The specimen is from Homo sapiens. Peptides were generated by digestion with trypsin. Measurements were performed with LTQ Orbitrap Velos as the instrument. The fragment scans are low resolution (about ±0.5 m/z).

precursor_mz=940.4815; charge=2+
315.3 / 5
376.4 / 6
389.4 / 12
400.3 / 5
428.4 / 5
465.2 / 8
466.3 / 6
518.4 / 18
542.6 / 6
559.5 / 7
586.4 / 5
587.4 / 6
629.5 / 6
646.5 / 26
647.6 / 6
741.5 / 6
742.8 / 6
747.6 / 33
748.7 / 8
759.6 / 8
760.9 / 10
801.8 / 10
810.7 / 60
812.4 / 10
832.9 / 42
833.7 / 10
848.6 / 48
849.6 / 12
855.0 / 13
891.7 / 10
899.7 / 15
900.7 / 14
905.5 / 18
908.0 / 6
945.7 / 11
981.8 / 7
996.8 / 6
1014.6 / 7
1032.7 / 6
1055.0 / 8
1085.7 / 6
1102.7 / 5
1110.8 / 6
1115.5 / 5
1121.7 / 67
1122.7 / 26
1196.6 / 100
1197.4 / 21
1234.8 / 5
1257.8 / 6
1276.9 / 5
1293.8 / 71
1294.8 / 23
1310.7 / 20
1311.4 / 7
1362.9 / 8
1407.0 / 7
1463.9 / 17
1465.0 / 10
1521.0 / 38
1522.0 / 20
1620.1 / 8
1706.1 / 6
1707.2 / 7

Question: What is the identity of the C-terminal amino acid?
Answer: R (arginine).

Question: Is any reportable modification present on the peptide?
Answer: Yes, the peptide carries carbamidomethylation on D7.

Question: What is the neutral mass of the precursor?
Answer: 1878.948 Da, found by subtracting 1.00728 from the m/z and multiplying the difference by 2.

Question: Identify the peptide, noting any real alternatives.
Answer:
1) LFVGGLD[Carbamidomethyl]WSTTQETLR - probable, 90%

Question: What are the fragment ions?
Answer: 1293.8 y10 | 1121.7 y9 | 810.7 y14^2 | 848.6 y7 | 1521.0 y13 | 747.6 y6 | 646.5 y5 | 1122.7 y9 13C | 1294.8 y10 13C | 1522.0 y13 13C | 518.4 y4 | 1463.9 y12 | 389.4 y3 | 849.6 y7 13C | 945.7 b8 | 1465.0 y12 13C | 801.8 y14-H2O^2 | 760.9 y13^2 | 1620.1 y14 | 759.6 b7 | 1362.9 b12 | 748.7 y6 13C | 1707.2 b15 13C | 559.5 a6 | 1014.6 b9-H2O | 587.4 b6 | 741.5 b7-H2O | 1032.7 b9 | 1706.1 b15 | 629.5 y5-NH3 | 1234.8 b11

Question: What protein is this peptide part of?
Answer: DAZ-associated protein 1 (DAZAP1, Q96EP5), residues 12 to 27.